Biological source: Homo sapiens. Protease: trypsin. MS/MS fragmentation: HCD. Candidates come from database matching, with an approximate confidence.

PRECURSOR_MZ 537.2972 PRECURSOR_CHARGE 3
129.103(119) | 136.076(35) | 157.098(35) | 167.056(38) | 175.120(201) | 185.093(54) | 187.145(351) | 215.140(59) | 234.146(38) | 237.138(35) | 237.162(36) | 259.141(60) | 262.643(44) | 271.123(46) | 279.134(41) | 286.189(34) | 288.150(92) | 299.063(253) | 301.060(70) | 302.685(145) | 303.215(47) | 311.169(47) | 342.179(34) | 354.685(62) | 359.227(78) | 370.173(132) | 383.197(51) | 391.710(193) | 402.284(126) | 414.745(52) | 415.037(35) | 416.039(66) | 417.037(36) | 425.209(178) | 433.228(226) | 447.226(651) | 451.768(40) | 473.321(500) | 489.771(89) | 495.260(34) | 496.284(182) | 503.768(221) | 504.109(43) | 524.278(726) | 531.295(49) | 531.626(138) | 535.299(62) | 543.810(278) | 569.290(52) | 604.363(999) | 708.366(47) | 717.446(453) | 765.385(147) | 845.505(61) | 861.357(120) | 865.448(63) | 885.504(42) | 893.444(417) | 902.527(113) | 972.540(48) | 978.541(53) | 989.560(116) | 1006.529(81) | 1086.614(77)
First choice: MRHVPSGQIMAVKR - firm
Modifications: none
Theoretical neutral mass: 1608.8705 Da
Matched intensity: 78%
Protein: Dual specificity mitogen-activated protein kinase kinase 6 (MAP2K6, P52564)
Residues: 70-83
Species: Homo sapiens
Neutral mass: 1608.870 Da
Matched peaks: y1 = 175.120 | y2 = 303.215 | y3 = 402.284 | y4 = 473.321 | y4^2+ = 237.162 | y5 = 604.363 | y5^2+ = 302.685 | y6 = 717.446 | y6^2+ = 359.227 | y7 = 845.505 | y8 = 902.527 | y8^2+ = 451.768 | y9 = 989.560 | y10 = 1086.614 | y10^2+ = 543.810 | b2 = 288.150 | b3 = 425.209 | b4 = 524.278 | b4^2+ = 262.643 | b5^2+ = 311.169 | b6 = 708.366 | b6^2+ = 354.685 | b7 = 765.385 | b7^2+ = 383.197 | b8 = 893.444 | b8^2+ = 447.226 | b9 = 1006.529 | b9^2+ = 503.768 | b10^2+ = 569.290 | y2-NH3 = 286.189 | y7-NH3^2+ = 414.745 | y8-NH3 = 885.504 | y9-NH3 = 972.540 | y10-NH3^2+ = 535.299 | b2-NH3 = 271.123 | a4 = 496.284 | a8 = 865.448 | precursor-H2O^3+ = 531.295 | precursor-NH3^3+ = 531.626 | int PS-CO = 157.098 | int PS = 185.093 | int PSGQ = 370.173